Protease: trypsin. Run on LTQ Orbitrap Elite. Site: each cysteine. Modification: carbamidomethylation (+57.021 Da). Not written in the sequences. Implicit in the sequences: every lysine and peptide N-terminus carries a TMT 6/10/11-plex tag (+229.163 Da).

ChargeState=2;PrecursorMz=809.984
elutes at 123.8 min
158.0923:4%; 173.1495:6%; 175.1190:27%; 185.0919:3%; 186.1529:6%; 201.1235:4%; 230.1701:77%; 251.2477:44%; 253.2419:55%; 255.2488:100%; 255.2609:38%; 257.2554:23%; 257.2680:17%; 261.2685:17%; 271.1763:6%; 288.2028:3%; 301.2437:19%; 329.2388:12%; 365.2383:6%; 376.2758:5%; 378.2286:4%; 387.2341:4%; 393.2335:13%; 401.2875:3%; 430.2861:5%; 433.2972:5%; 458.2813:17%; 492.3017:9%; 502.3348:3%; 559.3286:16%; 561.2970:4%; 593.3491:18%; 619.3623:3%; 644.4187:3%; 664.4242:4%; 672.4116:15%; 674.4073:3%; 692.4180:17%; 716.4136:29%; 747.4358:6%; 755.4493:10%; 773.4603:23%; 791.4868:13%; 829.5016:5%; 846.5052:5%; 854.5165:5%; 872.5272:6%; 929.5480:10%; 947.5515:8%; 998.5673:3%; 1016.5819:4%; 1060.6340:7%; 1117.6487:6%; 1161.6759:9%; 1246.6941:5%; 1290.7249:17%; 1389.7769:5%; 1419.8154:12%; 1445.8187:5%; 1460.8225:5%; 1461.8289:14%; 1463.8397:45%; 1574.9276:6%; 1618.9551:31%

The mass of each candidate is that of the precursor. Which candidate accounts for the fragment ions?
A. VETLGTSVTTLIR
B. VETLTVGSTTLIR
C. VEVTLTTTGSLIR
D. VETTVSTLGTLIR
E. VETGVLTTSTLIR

B, i.e. VETLTVGSTTLIR. Count the b and y ions that match: 14 for A, 18 for B, 9 for C, 11 for D and 12 for E.

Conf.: 99%
Peaks accounted for: 158.0923: y1-NH3 | 175.1190: y1 | 230.1701: tag ion | 271.1763: y2-NH3 | 288.2028: y2 | 301.2437: a1 | 329.2388: b1 | 401.2875: y3 | 430.2861: a2 | 458.2813: b2 | 502.3348: y4 | 559.3286: b3 | 644.4187: a4 | 672.4116: b4 | 747.4358: y7 | 755.4493: b5-H2O | 773.4603: b5 | 846.5052: y8 | 854.5165: b6-H2O | 872.5272: b6 | 929.5480: b7 | 947.5515: y9 | 998.5673: b8-H2O | 1016.5819: b8 | 1060.6340: y10 | 1161.6759: y11 | 1290.7249: y12 | 1618.9551: parent